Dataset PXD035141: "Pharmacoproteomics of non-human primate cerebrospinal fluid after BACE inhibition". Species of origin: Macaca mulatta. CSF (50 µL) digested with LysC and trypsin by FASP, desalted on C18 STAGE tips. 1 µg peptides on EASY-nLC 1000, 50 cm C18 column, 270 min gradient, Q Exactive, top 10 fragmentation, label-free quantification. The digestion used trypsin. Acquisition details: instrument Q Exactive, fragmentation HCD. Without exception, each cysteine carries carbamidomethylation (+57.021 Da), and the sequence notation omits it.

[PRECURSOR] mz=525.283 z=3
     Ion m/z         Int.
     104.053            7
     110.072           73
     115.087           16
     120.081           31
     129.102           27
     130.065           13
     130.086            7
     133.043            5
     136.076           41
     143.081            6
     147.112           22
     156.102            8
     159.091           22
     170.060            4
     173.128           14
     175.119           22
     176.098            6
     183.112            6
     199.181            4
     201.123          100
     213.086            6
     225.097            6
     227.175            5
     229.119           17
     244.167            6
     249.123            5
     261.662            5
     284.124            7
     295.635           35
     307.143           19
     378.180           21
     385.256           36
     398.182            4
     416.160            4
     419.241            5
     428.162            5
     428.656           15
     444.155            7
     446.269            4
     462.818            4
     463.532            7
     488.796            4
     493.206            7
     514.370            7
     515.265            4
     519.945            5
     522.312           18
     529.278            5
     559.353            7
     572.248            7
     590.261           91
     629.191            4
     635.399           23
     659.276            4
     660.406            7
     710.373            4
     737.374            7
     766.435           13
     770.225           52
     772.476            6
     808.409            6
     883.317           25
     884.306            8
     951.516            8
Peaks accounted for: {"imm(M)": 104.053, "imm(H)": 110.072, "imm(W)": 159.091, "y1": 175.119, "b2": 225.097, "y4 2+": 261.662, "y3": 385.256, "y7 2+": 419.241, "y4": 522.312, "y5": 635.399, "y12-NH3 2+": 710.373, "b6": 737.374, "y6": 766.435, "b7": 808.409, "y8": 951.516}
Matches: {"HSVLWNAMIHPLR": "99%"}
Mods: none
Cleavages seen: 8 of 12
Neutral mass: 1572.827 Da
Order not shown by the fragments: H1-S2, V3-W5, P11-L12